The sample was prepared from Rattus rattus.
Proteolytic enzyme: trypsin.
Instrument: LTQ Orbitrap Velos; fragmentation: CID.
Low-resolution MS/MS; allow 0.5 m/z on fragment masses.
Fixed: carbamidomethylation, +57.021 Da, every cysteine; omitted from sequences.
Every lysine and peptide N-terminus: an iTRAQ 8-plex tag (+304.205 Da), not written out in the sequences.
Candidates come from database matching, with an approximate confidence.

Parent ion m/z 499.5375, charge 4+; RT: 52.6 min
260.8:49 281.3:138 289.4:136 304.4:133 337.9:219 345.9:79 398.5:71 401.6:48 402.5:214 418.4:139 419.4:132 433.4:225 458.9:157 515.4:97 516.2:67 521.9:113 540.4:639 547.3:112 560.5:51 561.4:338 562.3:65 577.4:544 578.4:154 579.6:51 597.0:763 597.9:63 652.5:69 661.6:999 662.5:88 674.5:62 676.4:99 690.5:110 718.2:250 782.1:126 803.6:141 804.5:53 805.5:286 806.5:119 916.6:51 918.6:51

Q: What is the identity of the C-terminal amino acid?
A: It is arginine (R).

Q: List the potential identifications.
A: QQLELLEDDKR, probability 99%

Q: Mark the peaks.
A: [(304.4, "y2^2+"), (540.4, "y6^2+"), (597.0, "y7^2+"), (398.5, "y7^3+"), (661.6, "y8^2+"), (718.2, "y9^2+"), (782.1, "y10^2+"), (521.9, "y10^3+"), (433.4, "b1"), (561.4, "b2"), (674.5, "b3"), (337.9, "b3^2+"), (803.6, "b4"), (402.5, "b4^2+"), (916.6, "b5"), (458.9, "b5^2+"), (515.4, "b6^2+"), (652.5, "y8-H2O^2+"), (562.3, "b2 isotope"), (804.5, "b4 isotope")]

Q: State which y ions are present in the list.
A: y2, y6, y7, y8, y9 and y10.